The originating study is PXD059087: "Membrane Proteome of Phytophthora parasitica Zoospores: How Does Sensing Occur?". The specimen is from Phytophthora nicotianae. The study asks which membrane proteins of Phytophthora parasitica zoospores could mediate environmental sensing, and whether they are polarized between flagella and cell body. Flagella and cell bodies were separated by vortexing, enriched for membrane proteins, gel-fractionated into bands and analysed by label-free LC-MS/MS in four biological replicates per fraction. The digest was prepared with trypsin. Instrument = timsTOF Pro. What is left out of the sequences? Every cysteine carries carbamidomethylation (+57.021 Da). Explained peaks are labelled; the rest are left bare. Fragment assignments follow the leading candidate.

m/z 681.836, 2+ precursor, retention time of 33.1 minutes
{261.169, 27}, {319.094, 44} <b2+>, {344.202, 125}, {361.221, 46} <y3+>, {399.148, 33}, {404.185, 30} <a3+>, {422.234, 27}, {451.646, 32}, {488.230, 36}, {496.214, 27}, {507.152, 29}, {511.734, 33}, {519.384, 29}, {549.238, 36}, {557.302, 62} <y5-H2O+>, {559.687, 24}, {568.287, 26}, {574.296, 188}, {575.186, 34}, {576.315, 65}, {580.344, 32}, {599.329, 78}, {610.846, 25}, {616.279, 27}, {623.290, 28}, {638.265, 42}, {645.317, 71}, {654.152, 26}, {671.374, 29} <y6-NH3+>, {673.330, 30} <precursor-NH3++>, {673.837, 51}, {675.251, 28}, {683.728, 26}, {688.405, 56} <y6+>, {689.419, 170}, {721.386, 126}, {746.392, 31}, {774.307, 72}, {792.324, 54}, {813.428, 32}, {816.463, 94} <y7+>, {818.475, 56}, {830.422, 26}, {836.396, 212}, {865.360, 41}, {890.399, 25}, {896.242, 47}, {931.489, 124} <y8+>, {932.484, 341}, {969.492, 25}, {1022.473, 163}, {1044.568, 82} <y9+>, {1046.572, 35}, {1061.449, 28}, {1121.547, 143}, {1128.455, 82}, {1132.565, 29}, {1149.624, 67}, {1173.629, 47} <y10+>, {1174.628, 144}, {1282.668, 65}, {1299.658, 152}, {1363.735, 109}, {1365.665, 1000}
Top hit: (ac)-M(ox)ELDQLDVVSR
Certainty: 90%
Modified residues: acetylation on the N-terminus and oxidation on M1
Share of listed intensity explained: 13%
Bonds covered: 6 of 10
Order not shown by the fragments: L6-V8, V9-R11